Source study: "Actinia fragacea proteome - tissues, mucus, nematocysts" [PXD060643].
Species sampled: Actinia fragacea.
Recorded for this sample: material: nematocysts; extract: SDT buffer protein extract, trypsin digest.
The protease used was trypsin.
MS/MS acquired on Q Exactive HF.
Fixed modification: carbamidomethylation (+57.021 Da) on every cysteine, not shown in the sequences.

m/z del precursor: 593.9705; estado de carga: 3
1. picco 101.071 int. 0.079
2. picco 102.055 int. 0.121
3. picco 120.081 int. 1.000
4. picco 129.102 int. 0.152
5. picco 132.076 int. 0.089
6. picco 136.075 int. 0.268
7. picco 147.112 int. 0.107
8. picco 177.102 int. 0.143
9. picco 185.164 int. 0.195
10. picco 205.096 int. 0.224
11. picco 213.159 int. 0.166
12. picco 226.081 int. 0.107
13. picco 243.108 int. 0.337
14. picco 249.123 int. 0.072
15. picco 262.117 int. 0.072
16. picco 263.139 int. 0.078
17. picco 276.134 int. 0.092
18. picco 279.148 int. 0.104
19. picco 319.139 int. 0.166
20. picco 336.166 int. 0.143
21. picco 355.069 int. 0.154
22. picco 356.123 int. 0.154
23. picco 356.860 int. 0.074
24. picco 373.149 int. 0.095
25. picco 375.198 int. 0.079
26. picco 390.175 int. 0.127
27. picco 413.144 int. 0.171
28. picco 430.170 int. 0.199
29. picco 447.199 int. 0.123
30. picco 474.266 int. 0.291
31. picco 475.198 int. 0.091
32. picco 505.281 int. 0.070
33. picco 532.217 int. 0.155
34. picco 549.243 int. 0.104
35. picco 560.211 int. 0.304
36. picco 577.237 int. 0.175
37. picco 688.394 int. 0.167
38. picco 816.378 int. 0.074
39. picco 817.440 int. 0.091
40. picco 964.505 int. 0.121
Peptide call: LVESCNIFETIVNNK, probability 99%
Formula: C77H126N20O26S
Calculated mass: 1778.8873 Da
Explained intensity: 40%
Backbone bonds with an ion: 7 of 14
From protein: Guanine nucleotide-binding protein subunit alpha-12-like (LOC116298423, A0A6P8I5V9)
Position in protein: 247-261
Observed mass: 1778.890 Da
Peak assignments:
mz,ion
120.081,imm. F
474.266,y_4
185.164,a_2
688.394,y_6
213.159,b_2
129.102,y_1-H2O
964.505,y_8
102.055,imm. E
147.112,y_1
817.440,y_7
475.198,internal SCNI
375.198,y_3